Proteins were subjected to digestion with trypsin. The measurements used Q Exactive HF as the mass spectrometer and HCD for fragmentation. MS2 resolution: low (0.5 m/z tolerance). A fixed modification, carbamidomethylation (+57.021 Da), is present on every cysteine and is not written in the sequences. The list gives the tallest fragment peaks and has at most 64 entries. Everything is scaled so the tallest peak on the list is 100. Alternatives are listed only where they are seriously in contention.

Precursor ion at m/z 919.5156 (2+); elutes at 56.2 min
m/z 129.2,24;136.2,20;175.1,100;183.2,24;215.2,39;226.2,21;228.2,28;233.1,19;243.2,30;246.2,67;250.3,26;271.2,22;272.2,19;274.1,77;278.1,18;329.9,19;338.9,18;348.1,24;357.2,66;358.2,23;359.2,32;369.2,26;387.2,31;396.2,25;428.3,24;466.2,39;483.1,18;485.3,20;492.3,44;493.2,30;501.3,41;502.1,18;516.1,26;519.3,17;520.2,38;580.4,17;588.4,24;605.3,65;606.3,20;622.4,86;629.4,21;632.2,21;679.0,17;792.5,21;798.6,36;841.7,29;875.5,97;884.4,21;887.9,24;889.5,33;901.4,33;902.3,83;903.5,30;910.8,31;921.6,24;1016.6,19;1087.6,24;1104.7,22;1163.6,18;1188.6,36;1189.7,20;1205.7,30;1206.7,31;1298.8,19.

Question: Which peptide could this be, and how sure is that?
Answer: LENYITALQAVPPRPR
Confidence: 99%

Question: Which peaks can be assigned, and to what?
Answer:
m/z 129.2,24 [?];136.2,20 [immonium Y];175.1,100 [y1];183.2,24 [?];215.2,39 [a2];226.2,21 [?];228.2,28 [?];233.1,19 [?];243.2,30 [b2];246.2,67 [?];250.3,26 [?];271.2,22 [?];272.2,19 [y2];274.1,77 [?];278.1,18 [?];329.9,19 [?];338.9,18 [?];348.1,24 [?];357.2,66 [b3];358.2,23 [b3 M+1];359.2,32 [?];369.2,26 [?];387.2,31 [?];396.2,25 [?];428.3,24 [y3];466.2,39 [?];483.1,18 [?];485.3,20 [?];492.3,44 [a4];493.2,30 [?];501.3,41 [?];502.1,18 [?];516.1,26 [?];519.3,17 [?];520.2,38 [b4];580.4,17 [?];588.4,24 [?];605.3,65 [a5 or y5-NH3];606.3,20 [?];622.4,86 [y5];629.4,21 [?];632.2,21 [?];679.0,17 [?];792.5,21 [y7];798.6,36 [y14^2];841.7,29 [?];875.5,97 [?];884.4,21 [?];887.9,24 [?];889.5,33 [?];901.4,33 [?];902.3,83 [?];903.5,30 [?];910.8,31 [precursor-H2O^2];921.6,24 [?];1016.6,19 [y9-NH3];1087.6,24 [y10-NH3];1104.7,22 [y10];1163.6,18 [?];1188.6,36 [?];1189.7,20 [?];1205.7,30 [y11];1206.7,31 [?];1298.8,19 [?].

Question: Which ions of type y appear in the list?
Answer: y1, y2, y3, y5, y7, y10, y11 and y14.

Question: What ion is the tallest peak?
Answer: Ion: y1. m/z: 175.1. Corresponds to the last residue (R), charge 1+.